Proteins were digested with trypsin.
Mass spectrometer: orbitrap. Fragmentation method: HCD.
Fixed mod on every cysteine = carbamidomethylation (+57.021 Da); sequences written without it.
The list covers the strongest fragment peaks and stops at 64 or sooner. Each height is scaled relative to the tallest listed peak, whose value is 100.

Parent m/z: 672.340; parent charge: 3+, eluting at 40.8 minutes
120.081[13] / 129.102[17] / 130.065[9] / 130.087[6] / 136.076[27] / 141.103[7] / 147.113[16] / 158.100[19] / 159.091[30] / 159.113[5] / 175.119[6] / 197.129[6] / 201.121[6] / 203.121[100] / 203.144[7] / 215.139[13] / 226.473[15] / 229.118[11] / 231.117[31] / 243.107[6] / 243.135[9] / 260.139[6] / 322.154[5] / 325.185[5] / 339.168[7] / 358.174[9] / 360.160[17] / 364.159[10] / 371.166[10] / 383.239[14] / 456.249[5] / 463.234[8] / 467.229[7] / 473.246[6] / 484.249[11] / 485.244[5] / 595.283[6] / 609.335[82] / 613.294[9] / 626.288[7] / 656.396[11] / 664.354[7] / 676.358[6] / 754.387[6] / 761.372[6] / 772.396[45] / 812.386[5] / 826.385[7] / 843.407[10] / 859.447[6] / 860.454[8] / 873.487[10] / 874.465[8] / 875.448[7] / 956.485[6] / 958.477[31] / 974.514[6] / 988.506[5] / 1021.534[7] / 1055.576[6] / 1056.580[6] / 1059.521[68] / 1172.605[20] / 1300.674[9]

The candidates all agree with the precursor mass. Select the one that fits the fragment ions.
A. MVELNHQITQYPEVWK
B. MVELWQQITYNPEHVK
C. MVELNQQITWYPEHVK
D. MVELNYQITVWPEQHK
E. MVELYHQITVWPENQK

Best fit: C

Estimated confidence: 99%
Peak labels: 203.121 -> a2 | 609.335 -> y5 | 1059.521 -> y8 | 772.396 -> y6 | 958.477 -> y7 | 231.117 -> b2 | 159.091 -> imm. W | 136.076 -> imm. Y | 1172.605 -> y9 | 360.160 -> b3 | 129.102 -> y1-H2O | 147.113 -> y1 | 383.239 -> y3 | 215.139 -> internal-IT | 484.249 -> internal-LNQQ | 229.118 -> internal-VE | 843.407 -> b7 | 371.166 -> internal-NQQ | 364.159 -> internal-PEH | 1300.674 -> y10 | 243.135 -> internal-EL | 826.385 -> b7-NH3 | 197.129 -> internal-IT-H2O | 956.485 -> b8 | 243.107 -> internal-NQ | 130.087 -> y1-NH3 | 473.246 -> b4 | 201.121 -> internal-VE-CO | 754.387 -> y6-H2O | 456.249 -> internal-VELN